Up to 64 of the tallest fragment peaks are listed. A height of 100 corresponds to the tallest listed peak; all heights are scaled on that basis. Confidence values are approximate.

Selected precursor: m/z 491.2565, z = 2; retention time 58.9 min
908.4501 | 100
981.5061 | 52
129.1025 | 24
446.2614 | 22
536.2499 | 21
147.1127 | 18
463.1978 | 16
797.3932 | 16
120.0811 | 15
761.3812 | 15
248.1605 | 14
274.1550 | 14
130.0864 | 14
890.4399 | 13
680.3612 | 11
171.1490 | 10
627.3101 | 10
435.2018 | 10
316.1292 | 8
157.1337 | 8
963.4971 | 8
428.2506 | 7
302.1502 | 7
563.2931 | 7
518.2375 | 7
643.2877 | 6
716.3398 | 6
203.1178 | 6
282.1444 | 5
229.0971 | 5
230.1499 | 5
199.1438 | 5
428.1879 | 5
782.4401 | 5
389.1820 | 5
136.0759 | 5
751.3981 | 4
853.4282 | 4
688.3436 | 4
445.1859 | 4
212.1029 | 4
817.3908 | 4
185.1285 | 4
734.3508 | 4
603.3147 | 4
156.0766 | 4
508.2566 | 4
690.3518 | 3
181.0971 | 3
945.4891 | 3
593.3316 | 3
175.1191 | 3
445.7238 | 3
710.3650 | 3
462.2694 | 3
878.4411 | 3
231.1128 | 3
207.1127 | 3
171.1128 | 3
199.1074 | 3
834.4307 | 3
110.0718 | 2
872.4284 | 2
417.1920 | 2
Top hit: AMVSE[Carbamidomethyl]FLK, probability 0.30; AIIFC[Carbamidomethyl]ETK, probability 0.05
The fragments do not clearly separate these candidates.
Measured neutral mass: 980.498 Da
Peak identities under the best match:
908.4501 | 100 unassigned
981.5061 | 52 p
129.1025 | 24 y1-H2O
446.2614 | 22 unassigned
536.2499 | 21 unassigned
147.1127 | 18 y1
463.1978 | 16 unassigned
797.3932 | 16 unassigned
120.0811 | 15 imm(F)
761.3812 | 15 unassigned
248.1605 | 14 unassigned
274.1550 | 14 a3
130.0864 | 14 y1-NH3
890.4399 | 13 unassigned
680.3612 | 11 y5
171.1490 | 10 unassigned
627.3101 | 10 unassigned
435.2018 | 10 unassigned
316.1292 | 8 unassigned
157.1337 | 8 unassigned
963.4971 | 8 unassigned
428.2506 | 7 unassigned
302.1502 | 7 b3
563.2931 | 7 unassigned
518.2375 | 7 unassigned
643.2877 | 6 unassigned
716.3398 | 6 unassigned
203.1178 | 6 unassigned
282.1444 | 5 unassigned
229.0971 | 5 unassigned
230.1499 | 5 unassigned
199.1438 | 5 unassigned
428.1879 | 5 unassigned
782.4401 | 5 unassigned
389.1820 | 5 b4
136.0759 | 5 unassigned
751.3981 | 4 unassigned
853.4282 | 4 unassigned
688.3436 | 4 unassigned
445.1859 | 4 unassigned
212.1029 | 4 unassigned
817.3908 | 4 b7-H2O
185.1285 | 4 unassigned
734.3508 | 4 unassigned
603.3147 | 4 unassigned
156.0766 | 4 unassigned
508.2566 | 4 unassigned
690.3518 | 3 unassigned
181.0971 | 3 unassigned
945.4891 | 3 unassigned
593.3316 | 3 y4
175.1191 | 3 unassigned
445.7238 | 3 unassigned
710.3650 | 3 unassigned
462.2694 | 3 unassigned
878.4411 | 3 unassigned
231.1128 | 3 unassigned
207.1127 | 3 unassigned
171.1128 | 3 unassigned
199.1074 | 3 unassigned
834.4307 | 3 unassigned
110.0718 | 2 unassigned
872.4284 | 2 unassigned
417.1920 | 2 unassigned

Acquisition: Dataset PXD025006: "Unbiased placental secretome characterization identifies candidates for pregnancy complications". Species of origin: Mus musculus. Protease used: trypsin. Which instrument? Q Exactive.